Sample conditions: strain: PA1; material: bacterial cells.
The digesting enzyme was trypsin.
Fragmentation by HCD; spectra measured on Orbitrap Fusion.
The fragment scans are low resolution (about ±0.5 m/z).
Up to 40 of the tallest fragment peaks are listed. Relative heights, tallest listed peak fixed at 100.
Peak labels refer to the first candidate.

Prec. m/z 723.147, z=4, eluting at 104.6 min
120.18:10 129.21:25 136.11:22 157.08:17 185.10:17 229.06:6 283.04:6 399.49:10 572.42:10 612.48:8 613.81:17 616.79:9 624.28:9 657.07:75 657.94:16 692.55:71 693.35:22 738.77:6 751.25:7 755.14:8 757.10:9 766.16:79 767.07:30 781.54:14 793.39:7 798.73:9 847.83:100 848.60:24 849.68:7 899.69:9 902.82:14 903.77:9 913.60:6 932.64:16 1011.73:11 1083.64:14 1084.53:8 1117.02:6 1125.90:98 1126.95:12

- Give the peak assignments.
  y5 = 612.48; y6 +W = 798.73; y11 2+ = 657.07; y12 2+ +A = 692.55; y13 2+ +F = 766.16; y14 2+ +Y = 847.83; y16 2+ +GL = 932.64; y18 2+ +SA = 1011.73; y20 2+ +PM = 1125.90; y24 3+ = 902.82; b2 +LA = 185.10; b11 = 1083.64; y6-NH3 = 781.54; y13-H2O 2+ = 757.10; a2 or y1-H2O = 157.08; imm(F) = 120.18; imm(Y) = 136.11; b11 isotope = 1084.53

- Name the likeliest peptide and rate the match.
  1) LAVDLKPMSAGLYFASGAWIWPALRR 99%

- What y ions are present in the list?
  y5, y6, y11, y12, y13, y14, y16, y18, y20 and y24.

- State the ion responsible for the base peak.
  That's y14 2+ at m/z 847.83, in other words the last 14 residues (YFASGAWIWPALRR), charge 2+.